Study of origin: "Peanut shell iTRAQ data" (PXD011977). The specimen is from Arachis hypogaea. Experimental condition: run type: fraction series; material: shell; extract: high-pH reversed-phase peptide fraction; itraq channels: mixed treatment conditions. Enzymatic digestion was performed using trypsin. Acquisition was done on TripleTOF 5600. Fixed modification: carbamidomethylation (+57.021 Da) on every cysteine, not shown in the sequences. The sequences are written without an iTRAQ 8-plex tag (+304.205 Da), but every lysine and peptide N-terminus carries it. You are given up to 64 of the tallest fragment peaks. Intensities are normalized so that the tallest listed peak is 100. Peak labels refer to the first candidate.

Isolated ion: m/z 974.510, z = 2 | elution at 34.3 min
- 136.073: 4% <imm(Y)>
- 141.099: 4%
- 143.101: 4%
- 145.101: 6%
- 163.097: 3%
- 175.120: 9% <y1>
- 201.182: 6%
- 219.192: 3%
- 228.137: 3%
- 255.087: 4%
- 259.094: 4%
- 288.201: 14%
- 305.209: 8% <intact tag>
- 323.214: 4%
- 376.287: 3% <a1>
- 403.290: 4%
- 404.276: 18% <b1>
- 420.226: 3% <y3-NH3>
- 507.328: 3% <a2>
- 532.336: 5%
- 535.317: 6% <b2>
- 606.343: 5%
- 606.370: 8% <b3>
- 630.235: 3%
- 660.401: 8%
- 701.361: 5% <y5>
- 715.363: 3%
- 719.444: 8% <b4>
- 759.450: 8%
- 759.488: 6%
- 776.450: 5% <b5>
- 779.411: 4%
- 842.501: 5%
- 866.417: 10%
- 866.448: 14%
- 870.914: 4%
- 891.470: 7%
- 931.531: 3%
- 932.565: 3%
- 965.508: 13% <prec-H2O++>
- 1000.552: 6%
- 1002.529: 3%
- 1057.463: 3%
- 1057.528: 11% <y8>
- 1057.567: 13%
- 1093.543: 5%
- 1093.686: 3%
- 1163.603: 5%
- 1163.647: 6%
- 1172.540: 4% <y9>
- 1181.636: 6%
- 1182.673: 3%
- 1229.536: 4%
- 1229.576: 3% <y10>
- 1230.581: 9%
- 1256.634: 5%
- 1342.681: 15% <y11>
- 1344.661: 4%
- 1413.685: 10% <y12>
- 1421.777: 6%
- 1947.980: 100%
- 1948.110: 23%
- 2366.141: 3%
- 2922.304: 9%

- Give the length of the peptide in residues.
  The peptide is 14 residues long.

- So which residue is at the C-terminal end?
  Arginine, R.

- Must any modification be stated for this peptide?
  Nope.

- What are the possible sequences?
  1) VMAIGDNIETYYVR: 99%

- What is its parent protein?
  Uncharacterized protein (Ahy_A05g023646, A0A445D4P4), residues 179 to 192; the same sequence is also encoded elsewhere (other genes: 1).

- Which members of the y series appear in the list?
  y1, y5, y8, y9, y10, y11 and y12.

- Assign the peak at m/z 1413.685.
  m/z 1413.685 is y12: the last 12 residues (AIGDNIETYYVR), charge 1+.

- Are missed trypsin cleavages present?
  No, none.